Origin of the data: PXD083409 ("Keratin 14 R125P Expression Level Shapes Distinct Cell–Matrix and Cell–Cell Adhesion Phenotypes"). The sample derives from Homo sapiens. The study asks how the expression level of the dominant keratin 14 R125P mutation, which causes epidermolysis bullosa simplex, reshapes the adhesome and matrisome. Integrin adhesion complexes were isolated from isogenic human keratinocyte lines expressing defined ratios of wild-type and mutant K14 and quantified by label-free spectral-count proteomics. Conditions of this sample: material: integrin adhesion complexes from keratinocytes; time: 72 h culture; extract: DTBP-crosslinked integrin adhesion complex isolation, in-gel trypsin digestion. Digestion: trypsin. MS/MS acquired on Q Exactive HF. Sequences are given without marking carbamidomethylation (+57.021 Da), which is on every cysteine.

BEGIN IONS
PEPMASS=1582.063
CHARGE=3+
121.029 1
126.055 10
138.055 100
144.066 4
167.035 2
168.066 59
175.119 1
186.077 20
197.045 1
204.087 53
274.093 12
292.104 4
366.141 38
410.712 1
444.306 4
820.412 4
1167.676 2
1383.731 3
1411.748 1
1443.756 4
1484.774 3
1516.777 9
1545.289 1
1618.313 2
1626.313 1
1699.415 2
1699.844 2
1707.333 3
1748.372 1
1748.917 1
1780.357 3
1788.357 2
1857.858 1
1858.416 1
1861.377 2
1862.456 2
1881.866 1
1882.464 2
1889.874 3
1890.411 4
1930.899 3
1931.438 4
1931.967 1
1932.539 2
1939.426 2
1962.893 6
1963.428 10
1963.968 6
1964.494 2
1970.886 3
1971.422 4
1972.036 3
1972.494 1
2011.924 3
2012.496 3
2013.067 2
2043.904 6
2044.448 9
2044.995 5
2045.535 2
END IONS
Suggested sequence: no reliable match
Neutral mass: 4743.167 Da